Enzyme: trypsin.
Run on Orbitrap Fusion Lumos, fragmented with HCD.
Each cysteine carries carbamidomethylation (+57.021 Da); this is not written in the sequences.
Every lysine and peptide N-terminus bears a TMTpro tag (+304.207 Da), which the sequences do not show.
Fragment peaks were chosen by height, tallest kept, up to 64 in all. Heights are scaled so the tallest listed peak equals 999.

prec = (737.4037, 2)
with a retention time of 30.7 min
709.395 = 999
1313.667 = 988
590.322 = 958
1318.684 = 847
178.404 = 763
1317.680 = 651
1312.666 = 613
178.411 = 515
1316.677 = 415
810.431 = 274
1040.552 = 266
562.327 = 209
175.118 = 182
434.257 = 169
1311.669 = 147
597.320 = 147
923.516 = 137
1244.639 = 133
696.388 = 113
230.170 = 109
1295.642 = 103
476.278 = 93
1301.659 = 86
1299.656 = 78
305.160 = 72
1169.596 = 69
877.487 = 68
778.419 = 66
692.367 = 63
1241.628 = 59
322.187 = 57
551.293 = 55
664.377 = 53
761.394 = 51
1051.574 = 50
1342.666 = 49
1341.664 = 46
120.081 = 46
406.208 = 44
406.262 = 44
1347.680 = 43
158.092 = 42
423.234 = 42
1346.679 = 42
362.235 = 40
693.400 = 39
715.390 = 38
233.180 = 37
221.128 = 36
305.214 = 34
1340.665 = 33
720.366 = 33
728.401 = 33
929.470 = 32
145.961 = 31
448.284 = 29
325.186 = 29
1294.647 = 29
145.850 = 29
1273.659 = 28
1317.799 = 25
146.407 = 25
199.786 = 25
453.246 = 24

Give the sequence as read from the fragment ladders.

Precursor m/z = 737.4037, charge = 2+, neutral mass = 1472.793 Da.

From the C-terminus, the y series, with water plus one proton (19.018) as its origin:
y1 175.118: +156.100 = R
y2 322.187: +147.069 = F
y3 423.234: +101.047 = T
y4 551.293: +128.059 = Q
y5 664.377: +113.084 = L/I
y6 778.419: +114.042 = N
y7 877.487: +99.068 = V
y8 1040.552: +163.065 = Y
The gap from the last y ion to the whole peptide (MH+) is 433.25, which corresponds to E with the terminal +304.21

Reading from the N-terminal end, the b series starts at a proton (1.007):
b1 434.257: +433.250 = E with the terminal +304.21
b2 597.320: +163.063 = Y
b3 696.388: +99.068 = V
b4 810.431: +114.043 = N
b5 923.516: +113.085 = L/I
b6 1051.574: +128.058 = Q
From: last b ion; to: whole peptide (MH+ - H2O); difference: 404.22 = an open gap

Matched peptide: EYVNIQTFR. Calculated mass: 1472.795 Da. Caveat: nothing in these steps tells L from I.

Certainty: 99%
What each peak is:
mz,ion
120.08,imm F
158.09,y1-NH3
175.12,y1
305.16,y2-NH3
305.21,tag ion
322.19,y2
406.21,y3-NH3
406.26,a1
423.23,y3
434.26,b1
551.29,y4
597.32,b2
664.38,y5
696.39,b3
728.40,parent-H2O++
761.39,y6-NH3
778.42,y6
810.43,b4
877.49,y7
923.52,b5
1040.55,y8
1051.57,b6